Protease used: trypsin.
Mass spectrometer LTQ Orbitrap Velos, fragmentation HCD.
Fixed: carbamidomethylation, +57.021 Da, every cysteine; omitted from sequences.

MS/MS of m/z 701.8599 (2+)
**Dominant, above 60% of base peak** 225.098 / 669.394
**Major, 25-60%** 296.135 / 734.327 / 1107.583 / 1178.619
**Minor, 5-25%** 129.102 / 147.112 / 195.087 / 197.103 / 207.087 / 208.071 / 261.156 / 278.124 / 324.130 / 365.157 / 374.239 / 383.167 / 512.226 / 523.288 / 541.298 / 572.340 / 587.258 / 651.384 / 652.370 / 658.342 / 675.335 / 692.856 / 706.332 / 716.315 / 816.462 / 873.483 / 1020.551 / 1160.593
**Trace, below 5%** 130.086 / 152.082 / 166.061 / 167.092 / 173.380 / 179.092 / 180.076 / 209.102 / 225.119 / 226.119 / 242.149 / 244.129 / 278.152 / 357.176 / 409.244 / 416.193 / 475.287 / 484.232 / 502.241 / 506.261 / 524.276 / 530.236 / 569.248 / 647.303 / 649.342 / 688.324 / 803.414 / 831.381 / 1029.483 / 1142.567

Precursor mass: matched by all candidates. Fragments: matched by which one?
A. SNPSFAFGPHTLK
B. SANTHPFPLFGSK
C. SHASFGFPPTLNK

Answer: C
Matched b and y fragment ions: 3 for A, 2 for B and 22 for C.

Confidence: confident
Marked peaks: 147.112 is y(1); 261.156 is y(2); 374.239 is y(3); 475.287 is y(4); 572.340 is y(5); 669.394 is y(6); 816.462 is y(7); 873.483 is y(8); 1020.551 is y(9); 1107.583 is y(10); 1178.619 is y(11); 658.342 is y(12)^2; 225.098 is b(2); 296.135 is b(3); 383.167 is b(4); 530.236 is b(5); 587.258 is b(6); 734.327 is b(7); 831.381 is b(8); 416.193 is b(8)^2; 1029.483 is b(10); 1142.567 is b(11); 129.102 is y(1)-18; 130.086 is y(1)-17; 244.129 is y(2)-17; 651.384 is y(6)-18; 652.370 is y(6)-17; 649.342 is y(12)-18^2; 207.087 is b(2)-18; 278.124 is b(3)-18; 365.157 is b(4)-18; 512.226 is b(5)-18; 569.248 is b(6)-18; 716.315 is b(7)-18; 197.103 is a(2); 502.241 is a(5); 706.332 is a(7); 692.856 is precursor-18^2; 209.102 is internal HA; 409.244 is internal PPTL; 523.288 is internal PPTLN